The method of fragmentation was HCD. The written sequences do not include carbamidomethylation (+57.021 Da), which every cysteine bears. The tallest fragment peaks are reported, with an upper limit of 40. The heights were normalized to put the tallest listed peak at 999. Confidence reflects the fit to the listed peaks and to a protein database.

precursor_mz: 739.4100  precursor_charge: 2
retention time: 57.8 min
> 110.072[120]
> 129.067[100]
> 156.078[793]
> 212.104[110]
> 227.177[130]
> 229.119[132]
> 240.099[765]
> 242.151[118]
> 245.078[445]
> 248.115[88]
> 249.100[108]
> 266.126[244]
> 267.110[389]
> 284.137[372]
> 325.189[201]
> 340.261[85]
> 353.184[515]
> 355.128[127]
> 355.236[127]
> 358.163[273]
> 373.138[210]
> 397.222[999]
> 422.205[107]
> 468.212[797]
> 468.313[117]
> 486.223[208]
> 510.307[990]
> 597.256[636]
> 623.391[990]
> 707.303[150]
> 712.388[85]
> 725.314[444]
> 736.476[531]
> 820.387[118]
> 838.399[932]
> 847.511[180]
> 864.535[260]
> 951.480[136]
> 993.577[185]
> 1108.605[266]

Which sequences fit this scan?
{"QQLDEQILLLQH": "99%"}

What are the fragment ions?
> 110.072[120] immonium H
> 129.067[100] unknown
> 156.078[793] y1
> 212.104[110] unknown
> 227.177[130] internal-IL
> 229.119[132] internal-LD
> 240.099[765] b2-NH3
> 242.151[118] internal-QL
> 245.078[445] internal-DE
> 248.115[88] unknown
> 249.100[108] unknown
> 266.126[244] y2-H2O
> 267.110[389] y2-NH3
> 284.137[372] y2
> 325.189[201] unknown
> 340.261[85] internal-ILL
> 353.184[515] b3-NH3
> 355.128[127] internal-DEQ-H2O
> 355.236[127] internal-QIL
> 358.163[273] internal-LDE
> 373.138[210] internal-DEQ
> 397.222[999] y3
> 422.205[107] unknown
> 468.212[797] b4-NH3
> 468.313[117] unknown
> 486.223[208] internal-QLDE
> 510.307[990] y4
> 597.256[636] b5-NH3
> 623.391[990] y5
> 707.303[150] unknown
> 712.388[85] unknown
> 725.314[444] b6-NH3
> 736.476[531] y6
> 820.387[118] unknown
> 838.399[932] b7-NH3
> 847.511[180] y7-NH3
> 864.535[260] y7
> 951.480[136] b8-NH3
> 993.577[185] y8
> 1108.605[266] y9

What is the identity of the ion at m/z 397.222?
It is y3 at m/z 397.222: the last 3 residues (LQH), charge 1+.